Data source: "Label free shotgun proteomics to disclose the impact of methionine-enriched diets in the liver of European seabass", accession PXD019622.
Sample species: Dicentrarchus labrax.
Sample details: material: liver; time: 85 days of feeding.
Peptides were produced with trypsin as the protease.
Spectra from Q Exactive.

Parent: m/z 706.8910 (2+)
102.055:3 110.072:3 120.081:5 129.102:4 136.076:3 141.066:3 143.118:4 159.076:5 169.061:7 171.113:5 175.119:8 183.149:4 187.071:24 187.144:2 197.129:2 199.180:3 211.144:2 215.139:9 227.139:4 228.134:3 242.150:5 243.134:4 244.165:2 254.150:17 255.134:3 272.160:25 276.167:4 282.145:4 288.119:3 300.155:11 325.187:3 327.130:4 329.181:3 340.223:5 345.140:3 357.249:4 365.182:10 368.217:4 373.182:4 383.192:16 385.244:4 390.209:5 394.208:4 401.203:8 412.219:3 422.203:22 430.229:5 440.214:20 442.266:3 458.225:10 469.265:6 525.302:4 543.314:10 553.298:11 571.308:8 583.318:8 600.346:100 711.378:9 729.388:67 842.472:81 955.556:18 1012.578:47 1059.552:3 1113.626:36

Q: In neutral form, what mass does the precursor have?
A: 1411.767 Da, i.e. (m/z − 1.00728) × 2.

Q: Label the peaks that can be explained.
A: a1+ 102.055 | GI-CO internal 143.118 | a2+ 159.076 | b2-H2O+ 169.061 | GI internal 171.113 | y1+ 175.119 | PI-CO internal 183.149 | b2+ 187.071 | IT-CO internal 187.144 | IT-H2O internal 197.129 | PI internal 211.144 | IT internal 215.139 | IN internal 228.134 | IE internal 243.134 | a3+ 272.160 | y2+ 276.167 | b3-H2O+ 282.145 | b3+ 300.155 | PIN internal 325.187 | INT internal 329.181 | y3-NH3+ 373.182 | b4-H2O+ 383.192 | ITGL internal 385.244 | y3+ 390.209 | b4+ 401.203 | a5+ 430.229 | b5-H2O+ 440.214 | b5+ 458.225 | a6+ 543.314 | b6-H2O+ 553.298 | b6+ 571.308 | y5-NH3+ 583.318 | y5+ 600.346 | y6-H2O+ 711.378 | y6+ 729.388 | y7+ 842.472 | y8+ 955.556 | y9+ 1012.578 | y10+ 1113.626

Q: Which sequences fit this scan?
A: EGITGLIEPINTR
Match confidence: confident
Alternatives: none

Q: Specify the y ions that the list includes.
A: y1, y2, y3, y5, y6, y7, y8, y9 and y10.

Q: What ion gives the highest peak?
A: Identity of m/z 600.346: y5+ - the last 5 residues (PINTR), charge 1+.

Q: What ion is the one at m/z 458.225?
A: For m/z 458.225, the assignment is b5+: the first 5 residues (EGITG), charge 1+.

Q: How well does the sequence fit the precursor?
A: Error in ppm: +0.3 (calculated m/z 706.8908).